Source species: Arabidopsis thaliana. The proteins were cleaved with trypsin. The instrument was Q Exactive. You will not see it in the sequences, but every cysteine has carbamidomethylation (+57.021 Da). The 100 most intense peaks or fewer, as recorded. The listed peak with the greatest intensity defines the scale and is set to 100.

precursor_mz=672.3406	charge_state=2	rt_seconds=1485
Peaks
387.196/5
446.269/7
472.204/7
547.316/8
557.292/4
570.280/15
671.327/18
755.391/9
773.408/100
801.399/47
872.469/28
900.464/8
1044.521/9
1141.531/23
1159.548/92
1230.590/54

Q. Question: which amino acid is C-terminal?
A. Lysine, symbol K.

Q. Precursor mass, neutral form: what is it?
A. 1342.667 Da, obtained as 2 × (m/z − 1.00728).

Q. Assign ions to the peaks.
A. 446.27 (y4), 547.32 (y5 +T), 773.41 (y7 +PE), 872.47 (y8 +V), 1044.52 (y10 +GD), 1159.55 (y11 +S[Formyl]), 1230.59 (y12 +A), 472.20 (b5), 755.39 (y7-H2O), 1141.53 (y11-H2O), 570.28 (internal-PETIE)

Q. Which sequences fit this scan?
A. IAS[Formyl]GDVPETIEGK
How sure: highly likely, 90%

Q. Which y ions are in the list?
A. y4, y5, y7, y8, y10, y11 and y12.

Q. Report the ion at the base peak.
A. The identity of the m/z 773.408 peak is y7: the last 7 residues (PETIEGK), charge 1+.